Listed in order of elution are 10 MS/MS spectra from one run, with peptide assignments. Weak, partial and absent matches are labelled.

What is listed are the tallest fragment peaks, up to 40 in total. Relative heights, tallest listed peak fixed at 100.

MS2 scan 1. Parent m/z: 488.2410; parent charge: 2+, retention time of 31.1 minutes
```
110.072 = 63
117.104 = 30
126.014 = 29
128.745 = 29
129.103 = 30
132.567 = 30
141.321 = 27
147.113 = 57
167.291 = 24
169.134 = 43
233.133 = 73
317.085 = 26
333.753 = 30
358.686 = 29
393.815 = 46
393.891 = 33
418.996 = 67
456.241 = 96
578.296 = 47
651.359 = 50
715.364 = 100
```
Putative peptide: unassigned
Observed mass: 974.467 Da

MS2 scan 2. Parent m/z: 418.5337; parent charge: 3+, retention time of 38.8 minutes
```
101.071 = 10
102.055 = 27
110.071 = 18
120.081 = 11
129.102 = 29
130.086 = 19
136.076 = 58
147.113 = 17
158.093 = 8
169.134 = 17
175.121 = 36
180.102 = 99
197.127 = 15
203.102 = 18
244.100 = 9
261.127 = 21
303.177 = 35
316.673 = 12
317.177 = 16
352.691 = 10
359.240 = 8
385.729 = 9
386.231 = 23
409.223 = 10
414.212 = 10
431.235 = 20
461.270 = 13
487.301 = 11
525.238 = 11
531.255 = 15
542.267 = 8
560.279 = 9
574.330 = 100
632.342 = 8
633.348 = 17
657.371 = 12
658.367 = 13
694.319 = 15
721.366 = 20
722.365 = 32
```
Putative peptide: none found
Observed mass: 1252.579 Da

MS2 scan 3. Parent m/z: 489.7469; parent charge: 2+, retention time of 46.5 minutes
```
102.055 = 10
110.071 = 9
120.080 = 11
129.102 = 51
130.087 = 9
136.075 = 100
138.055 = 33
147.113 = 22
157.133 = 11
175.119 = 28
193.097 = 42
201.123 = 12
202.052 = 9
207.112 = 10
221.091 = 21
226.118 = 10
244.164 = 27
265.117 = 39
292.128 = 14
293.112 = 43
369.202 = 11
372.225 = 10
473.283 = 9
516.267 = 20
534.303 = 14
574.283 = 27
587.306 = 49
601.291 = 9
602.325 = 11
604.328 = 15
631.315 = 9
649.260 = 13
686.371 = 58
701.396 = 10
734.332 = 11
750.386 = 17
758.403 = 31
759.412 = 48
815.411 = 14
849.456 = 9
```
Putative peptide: YEVAFGHR
Reliability: high, 90%
Chemical formula: C45H63N13O12
Observed mass: 977.479 Da
Annotated peaks: y1 at 175.119, y3 at 369.202, y4 at 516.267, y5 at 587.306, y6 at 686.371, y7 at 815.411, b2 at 293.112, a2 at 265.117, Imm-E at 102.055, Imm-H at 110.071, Imm-F at 120.080, Imm-Y at 136.075

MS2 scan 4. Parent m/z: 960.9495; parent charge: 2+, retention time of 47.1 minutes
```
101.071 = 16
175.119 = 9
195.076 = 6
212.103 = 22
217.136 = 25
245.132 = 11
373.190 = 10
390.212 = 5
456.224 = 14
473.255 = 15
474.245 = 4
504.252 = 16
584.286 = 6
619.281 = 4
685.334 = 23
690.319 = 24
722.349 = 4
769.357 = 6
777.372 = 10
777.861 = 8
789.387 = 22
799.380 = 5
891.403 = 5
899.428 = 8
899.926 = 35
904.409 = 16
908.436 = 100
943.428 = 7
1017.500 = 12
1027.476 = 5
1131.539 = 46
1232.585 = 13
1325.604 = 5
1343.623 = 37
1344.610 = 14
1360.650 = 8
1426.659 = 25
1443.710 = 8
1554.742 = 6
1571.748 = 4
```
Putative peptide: unidentified
Observed mass: 1919.884 Da

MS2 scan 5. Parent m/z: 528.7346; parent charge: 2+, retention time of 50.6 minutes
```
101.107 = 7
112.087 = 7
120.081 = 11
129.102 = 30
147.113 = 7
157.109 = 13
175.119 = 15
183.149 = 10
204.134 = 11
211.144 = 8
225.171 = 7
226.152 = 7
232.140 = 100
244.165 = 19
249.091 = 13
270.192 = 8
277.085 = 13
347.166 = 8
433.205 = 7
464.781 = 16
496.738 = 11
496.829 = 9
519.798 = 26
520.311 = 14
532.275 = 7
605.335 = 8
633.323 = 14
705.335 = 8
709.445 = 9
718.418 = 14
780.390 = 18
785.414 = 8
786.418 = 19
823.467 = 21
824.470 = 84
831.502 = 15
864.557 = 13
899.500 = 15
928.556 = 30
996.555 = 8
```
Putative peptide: M[Oxidation]TIDFNDGK
Reliability: moderate, 70%
Observed mass: 1055.455 Da
Annotated peaks: y1 at 147.113, y2 at 204.134, y4 at 433.205, b2 at 249.091, y1-H2O at 129.102, precursor-CH4SO++ at 496.738, Imm-K at 101.107, Imm-F at 120.081
Likely also present: KPLILM[Oxidation]TPK (2+, m/z 528.83): y2 at 244.165, y5 at 605.335, y6 at 718.418, y7 at 831.502, y8 at 928.556

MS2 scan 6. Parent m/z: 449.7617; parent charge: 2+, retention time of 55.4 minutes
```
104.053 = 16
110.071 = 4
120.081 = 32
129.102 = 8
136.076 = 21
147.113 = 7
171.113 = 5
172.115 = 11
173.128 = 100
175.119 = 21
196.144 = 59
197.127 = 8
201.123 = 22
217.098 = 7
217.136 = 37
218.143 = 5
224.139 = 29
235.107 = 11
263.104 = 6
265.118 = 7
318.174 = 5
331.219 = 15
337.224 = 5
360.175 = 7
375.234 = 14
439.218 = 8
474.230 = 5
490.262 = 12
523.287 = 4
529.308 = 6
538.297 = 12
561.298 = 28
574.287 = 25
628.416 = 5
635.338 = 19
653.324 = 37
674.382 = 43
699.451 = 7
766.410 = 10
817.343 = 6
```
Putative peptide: none found
Observed mass: 897.509 Da

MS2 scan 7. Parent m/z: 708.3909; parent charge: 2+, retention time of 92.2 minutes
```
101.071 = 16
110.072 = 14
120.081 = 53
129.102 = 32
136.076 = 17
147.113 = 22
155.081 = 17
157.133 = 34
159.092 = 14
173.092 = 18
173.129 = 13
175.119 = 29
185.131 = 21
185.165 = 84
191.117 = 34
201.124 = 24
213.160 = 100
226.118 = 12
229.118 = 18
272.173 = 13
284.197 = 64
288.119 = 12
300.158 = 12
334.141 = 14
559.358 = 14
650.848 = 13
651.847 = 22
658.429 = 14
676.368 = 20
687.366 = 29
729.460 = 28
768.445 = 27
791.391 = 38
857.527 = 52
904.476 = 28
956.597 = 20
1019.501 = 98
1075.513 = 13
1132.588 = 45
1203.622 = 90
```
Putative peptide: VLAIDLDANGSLSK
Reliability: very high, 99%
Chemical formula: C61H106N16O22
Protein's organism: Rhizobium johnstonii
Observed mass: 1414.767 Da
Annotated peaks: y1 at 147.113, y7 at 676.368, y8 at 791.391, y9 at 904.476, y10 at 1019.501, y11 at 1132.588, y12 at 1203.622, b2 at 213.160, b3 at 284.197, y1-H2O at 129.102, a2 at 185.165, int SL-CO at 173.129, int SL at 201.124, int ID at 229.118, int AID at 300.158
Likely also present: ATADTVQAVATLVR (2+, m/z 708.40): b2 at 173.092, y1 at 175.119, y5 at 559.358, y6 at 658.429, y7 at 729.460, y8 at 857.527

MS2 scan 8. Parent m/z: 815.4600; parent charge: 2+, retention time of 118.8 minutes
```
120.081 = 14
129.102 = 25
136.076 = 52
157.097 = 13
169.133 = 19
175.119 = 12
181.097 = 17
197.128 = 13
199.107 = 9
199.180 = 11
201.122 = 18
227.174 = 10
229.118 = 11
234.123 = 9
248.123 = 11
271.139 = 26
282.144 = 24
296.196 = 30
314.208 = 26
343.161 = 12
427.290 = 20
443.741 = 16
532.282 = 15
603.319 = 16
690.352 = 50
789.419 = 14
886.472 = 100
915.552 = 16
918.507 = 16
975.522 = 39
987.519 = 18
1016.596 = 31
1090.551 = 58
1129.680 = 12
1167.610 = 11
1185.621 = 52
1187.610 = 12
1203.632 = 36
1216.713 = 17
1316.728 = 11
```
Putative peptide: ISILIDGPYAELAVR
Reliability: high, 95%
Chemical formula: C75H124N18O22
Observed mass: 1628.905 Da
Annotated peaks: y1 at 175.119, y8 at 918.507, y9 at 975.522, y10 at 1090.551, y11 at 1203.632, y12 at 1316.728, b2 at 201.122, b3 at 314.208, b4 at 427.290, y11-H2O at 1185.621, b3-H2O at 296.196, int IL-CO at 199.180, int IL at 227.174, int ID at 229.118, Imm-Y at 136.076
Likely also present: GVNFFDTAELYPTTPVSAATQGR (3+, m/z 814.74): b2 at 157.097, b3 at 271.139, y5 at 532.282, y6 at 603.319, y7 at 690.352, y8 at 789.419, y9 at 886.472, y10 at 987.519

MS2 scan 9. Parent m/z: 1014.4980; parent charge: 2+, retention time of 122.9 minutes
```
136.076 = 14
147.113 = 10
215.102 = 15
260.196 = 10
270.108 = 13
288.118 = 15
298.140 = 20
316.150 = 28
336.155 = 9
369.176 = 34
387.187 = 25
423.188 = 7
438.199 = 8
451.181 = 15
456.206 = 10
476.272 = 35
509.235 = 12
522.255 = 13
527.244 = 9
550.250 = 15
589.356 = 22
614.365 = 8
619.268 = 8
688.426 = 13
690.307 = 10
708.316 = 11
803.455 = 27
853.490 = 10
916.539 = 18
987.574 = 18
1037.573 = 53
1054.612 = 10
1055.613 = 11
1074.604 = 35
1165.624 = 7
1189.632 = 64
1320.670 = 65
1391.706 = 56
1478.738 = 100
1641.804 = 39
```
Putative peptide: VDTAYSAMDSAIDVISEIK
Reliability: very high, 98%
Chemical formula: C87H142N20O33S
Observed mass: 2026.981 Da
Annotated peaks: y1 at 147.113, y2 at 260.196, y4 at 476.272, y5 at 589.356, y6 at 688.426, y7 at 803.455, y8 at 916.539, y9 at 987.574, y10 at 1074.604, y11 at 1189.632, y12 at 1320.670, y13 at 1391.706, y14 at 1478.738, y15 at 1641.804, b2 at 215.102, b3 at 316.150, b4 at 387.187, b5 at 550.250, b7 at 708.316, b3-H2O at 298.140, b4-H2O at 369.176, b6-H2O at 619.268, b7-H2O at 690.307, a5 at 522.255, int DTA-H2O at 270.108, int DTA at 288.118, int TAY at 336.155, int TAYS at 423.188, int DTAY at 451.181, Imm-Y at 136.076
Likely also present: EISLFPMNQQAQDLLM[Oxidation]GAPSPAAPTQLR (3+, m/z 1014.18): y5 at 614.365, y8 at 853.490, y10 at 1037.573, y12 at 1165.624

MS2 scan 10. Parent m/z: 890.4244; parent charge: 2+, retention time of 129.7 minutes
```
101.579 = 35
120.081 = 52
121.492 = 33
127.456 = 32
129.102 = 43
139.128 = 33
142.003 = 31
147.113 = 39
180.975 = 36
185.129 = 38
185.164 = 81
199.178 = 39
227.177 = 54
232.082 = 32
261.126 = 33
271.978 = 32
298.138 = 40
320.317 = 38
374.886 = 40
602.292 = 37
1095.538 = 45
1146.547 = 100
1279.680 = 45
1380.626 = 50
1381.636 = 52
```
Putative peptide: no peptide assigned
Observed mass: 1778.834 Da

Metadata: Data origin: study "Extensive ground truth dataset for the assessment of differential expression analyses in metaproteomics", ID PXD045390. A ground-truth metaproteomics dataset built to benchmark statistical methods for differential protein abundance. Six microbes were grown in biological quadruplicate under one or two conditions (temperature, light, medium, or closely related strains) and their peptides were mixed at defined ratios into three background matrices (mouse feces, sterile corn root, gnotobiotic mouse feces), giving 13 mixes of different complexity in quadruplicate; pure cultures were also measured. The protein sample was treated with trypsin for digestion. Run on Orbitrap Exploris 480, fragmented with HCD.